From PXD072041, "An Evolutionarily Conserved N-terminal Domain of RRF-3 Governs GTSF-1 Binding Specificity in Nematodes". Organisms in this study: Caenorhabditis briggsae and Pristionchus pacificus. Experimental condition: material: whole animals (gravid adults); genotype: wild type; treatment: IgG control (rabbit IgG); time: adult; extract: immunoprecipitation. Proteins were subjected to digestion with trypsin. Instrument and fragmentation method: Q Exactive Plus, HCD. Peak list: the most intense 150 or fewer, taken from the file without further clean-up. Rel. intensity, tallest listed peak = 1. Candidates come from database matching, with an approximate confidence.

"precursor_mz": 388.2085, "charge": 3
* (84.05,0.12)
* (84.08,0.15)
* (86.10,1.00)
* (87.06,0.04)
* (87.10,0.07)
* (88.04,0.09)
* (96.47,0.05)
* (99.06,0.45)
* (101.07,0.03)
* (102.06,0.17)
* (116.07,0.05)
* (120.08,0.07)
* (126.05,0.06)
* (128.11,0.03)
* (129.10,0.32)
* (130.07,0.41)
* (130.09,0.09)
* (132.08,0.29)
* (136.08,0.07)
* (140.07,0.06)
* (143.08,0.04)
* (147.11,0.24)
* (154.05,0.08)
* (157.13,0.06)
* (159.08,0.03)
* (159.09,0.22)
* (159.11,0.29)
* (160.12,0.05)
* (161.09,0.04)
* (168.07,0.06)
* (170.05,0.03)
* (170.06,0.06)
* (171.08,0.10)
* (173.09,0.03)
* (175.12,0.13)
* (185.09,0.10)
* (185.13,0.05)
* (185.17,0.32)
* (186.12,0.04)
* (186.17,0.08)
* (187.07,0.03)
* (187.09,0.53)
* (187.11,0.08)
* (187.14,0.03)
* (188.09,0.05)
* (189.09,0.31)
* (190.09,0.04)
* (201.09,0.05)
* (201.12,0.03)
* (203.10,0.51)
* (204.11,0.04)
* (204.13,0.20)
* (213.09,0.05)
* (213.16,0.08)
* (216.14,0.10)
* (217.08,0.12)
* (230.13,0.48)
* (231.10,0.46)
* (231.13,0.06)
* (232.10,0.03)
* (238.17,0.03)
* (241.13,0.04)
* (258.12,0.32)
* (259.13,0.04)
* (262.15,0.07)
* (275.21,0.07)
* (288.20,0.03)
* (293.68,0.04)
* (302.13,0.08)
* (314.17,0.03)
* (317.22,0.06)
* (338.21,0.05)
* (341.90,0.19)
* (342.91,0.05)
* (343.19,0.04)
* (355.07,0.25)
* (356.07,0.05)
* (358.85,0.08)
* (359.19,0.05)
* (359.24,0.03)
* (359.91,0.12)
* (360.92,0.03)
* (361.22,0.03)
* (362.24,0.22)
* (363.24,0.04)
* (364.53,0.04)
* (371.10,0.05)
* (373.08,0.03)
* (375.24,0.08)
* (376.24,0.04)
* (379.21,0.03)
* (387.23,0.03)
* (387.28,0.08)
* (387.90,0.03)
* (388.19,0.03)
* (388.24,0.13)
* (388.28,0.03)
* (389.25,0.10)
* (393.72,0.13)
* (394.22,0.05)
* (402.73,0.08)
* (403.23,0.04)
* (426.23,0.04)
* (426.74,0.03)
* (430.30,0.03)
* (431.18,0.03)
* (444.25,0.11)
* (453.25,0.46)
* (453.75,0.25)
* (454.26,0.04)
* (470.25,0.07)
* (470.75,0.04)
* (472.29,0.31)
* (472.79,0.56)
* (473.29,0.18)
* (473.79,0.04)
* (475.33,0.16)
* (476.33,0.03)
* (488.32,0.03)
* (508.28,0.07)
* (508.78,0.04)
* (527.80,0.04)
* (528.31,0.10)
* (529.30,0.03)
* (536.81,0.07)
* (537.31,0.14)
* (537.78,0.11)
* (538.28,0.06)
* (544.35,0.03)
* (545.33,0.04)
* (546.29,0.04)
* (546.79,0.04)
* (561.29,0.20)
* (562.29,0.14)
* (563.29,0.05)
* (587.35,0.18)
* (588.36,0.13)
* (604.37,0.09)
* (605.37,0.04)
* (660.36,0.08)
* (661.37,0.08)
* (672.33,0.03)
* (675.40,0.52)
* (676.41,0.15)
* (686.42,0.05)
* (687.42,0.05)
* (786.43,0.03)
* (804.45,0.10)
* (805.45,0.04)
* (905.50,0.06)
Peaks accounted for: 147.11 y1 +K | 275.21 y2 +K | 362.24 y3 +S | 475.33 y4 +I | 238.17 y4²⁺ | 604.37 y5 +E | 675.40 y6 +A | 338.21 y6²⁺ | 804.45 y7 +E | 402.73 y7²⁺ | 905.50 y8 +T | 453.25 y8²⁺ | 546.29 y9²⁺ +W | 364.53 y9³⁺ | 258.12 b2 +AW | 129.10 y1-H2O | 130.09 y1-NH3 | 293.68 y5-H2O²⁺ | 786.43 y7-H2O | 393.72 y7-H2O²⁺ | 444.25 y8-H2O²⁺ | 537.78 y9-NH3²⁺ | 230.13 a2 | 302.13 int TEA | 314.17 int AEI | 431.18 int TEAE | 84.05 imm E-H2O | 84.08 imm K-NH3 | 86.10 imm L/I | 102.06 imm E | 159.09 imm W | 87.10 imm L/I+i | 231.13 a2+i | 259.13 b2+i | 363.24 y3+i | 394.22 y7-H2O²⁺+i | 403.23 y7²⁺+i | 453.75 y8²⁺+i | 454.26 y8²⁺+2i | 476.33 y4+i | 538.28 y9-NH3²⁺+i | 546.79 y9²⁺+i | 605.37 y5+i | 676.41 y6+i | 805.45 y7+i
Best hit: AWTEAEISKK, probability 99%
Molecular formula: C52H83N13O17; Calculated mass: 1161.6030 Da; Matched intensity: 38%; Bonds covered: 9 of 9; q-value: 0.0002; Observed mass: 1161.604 Da; Residues the ladder does not order: none